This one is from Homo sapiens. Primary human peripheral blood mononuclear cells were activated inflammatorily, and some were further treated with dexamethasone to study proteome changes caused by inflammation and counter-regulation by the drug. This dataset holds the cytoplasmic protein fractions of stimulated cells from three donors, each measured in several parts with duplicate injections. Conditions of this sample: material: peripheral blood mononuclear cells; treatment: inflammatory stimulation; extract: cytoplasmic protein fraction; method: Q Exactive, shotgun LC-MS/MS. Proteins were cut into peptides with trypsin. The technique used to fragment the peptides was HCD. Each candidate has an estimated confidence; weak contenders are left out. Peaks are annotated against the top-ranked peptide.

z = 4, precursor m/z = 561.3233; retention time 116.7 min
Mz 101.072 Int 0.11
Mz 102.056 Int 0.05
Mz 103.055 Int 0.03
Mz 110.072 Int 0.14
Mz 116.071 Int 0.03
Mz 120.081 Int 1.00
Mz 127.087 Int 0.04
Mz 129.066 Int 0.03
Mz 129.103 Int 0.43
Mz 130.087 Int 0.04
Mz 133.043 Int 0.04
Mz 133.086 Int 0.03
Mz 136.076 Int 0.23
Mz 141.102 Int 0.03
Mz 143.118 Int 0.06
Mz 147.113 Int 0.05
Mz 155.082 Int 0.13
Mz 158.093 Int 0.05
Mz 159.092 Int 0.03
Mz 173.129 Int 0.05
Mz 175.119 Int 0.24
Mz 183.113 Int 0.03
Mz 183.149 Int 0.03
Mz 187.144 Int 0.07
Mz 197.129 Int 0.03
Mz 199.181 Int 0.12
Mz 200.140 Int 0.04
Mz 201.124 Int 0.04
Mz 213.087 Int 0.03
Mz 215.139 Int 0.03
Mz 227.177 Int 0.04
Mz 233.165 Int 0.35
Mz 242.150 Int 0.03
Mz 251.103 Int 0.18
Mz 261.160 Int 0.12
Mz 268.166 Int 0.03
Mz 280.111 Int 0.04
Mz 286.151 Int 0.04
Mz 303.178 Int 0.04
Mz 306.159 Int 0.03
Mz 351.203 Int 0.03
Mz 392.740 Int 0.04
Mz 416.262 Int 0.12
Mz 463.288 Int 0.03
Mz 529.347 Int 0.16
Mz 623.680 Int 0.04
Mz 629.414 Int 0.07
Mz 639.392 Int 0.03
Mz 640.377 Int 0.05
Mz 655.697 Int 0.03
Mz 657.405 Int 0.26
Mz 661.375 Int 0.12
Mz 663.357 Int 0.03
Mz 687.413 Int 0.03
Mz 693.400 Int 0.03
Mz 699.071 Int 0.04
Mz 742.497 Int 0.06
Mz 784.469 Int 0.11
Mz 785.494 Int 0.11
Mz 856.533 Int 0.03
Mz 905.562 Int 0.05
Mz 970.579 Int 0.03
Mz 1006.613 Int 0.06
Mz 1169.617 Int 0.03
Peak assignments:
m/z 175.12: y1 +R
m/z 303.18: y2 +Q
m/z 416.26: y3 +L
m/z 529.35: y4 +I
m/z 657.41: y5 +Q
m/z 785.49: y6 +K
m/z 856.53: y7 +A
m/z 970.58: y8 +N
m/z 623.68: y15^3
m/z 661.38: y16^3 +L
m/z 699.07: y17^3 +L
m/z 261.16: b2 +FL
m/z 158.09: y1-17
m/z 286.15: y2-17
m/z 640.38: y5-17
m/z 233.17: a2
m/z 199.18: int(LL-28)
m/z 200.14: int(AK)
m/z 227.18: int(LL)
m/z 242.15: int(QI)
m/z 101.07: immonium Q
m/z 102.06: immonium E
m/z 120.08: immonium F
What it could be:
#1 FLLINRKEEENAKQILQR - 0.99
Mods: none; Mass error: +2.1 ppm; Explained intensity: 56%; Source protein: Solute carrier family 2, facilitated glucose transporter member 3 (SLC2A3, P11169); Organism: Homo sapiens